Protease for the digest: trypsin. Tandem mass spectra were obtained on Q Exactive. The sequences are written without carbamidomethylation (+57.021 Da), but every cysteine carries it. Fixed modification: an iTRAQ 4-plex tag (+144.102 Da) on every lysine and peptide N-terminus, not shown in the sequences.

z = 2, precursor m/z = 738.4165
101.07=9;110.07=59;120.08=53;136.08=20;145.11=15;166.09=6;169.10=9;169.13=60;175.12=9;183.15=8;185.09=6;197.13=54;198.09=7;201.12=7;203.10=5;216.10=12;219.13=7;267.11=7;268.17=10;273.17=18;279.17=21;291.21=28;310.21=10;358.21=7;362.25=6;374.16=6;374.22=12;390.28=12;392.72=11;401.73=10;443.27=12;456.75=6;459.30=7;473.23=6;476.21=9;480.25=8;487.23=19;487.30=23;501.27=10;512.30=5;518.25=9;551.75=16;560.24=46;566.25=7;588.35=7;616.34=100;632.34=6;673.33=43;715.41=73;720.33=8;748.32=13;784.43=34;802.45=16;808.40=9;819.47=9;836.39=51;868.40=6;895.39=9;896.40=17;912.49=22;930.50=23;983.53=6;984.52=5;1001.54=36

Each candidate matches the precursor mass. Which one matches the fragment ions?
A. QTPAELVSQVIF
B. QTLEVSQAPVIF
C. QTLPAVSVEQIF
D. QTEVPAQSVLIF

Answer: B
Ion matches (b and y): 5 for A, 10 for B, 5 for C and 4 for D.

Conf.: 0.99
Matched peaks: y1 (166.09), y2 (279.17), b1 (273.17), b2 (374.22), b3 (487.30), b4 (616.34), b5 (715.41), b6 (802.45), b7 (930.50), b8 (1001.54), b6-H2O (784.43), b7-H2O (912.49), b8-H2O (983.53), b8-NH3 (984.52), a3 (459.30), a4 (588.35), int(APV) (268.17), int(PVI) (310.21), imm Q (101.07), imm F (120.08), intact tag (145.11)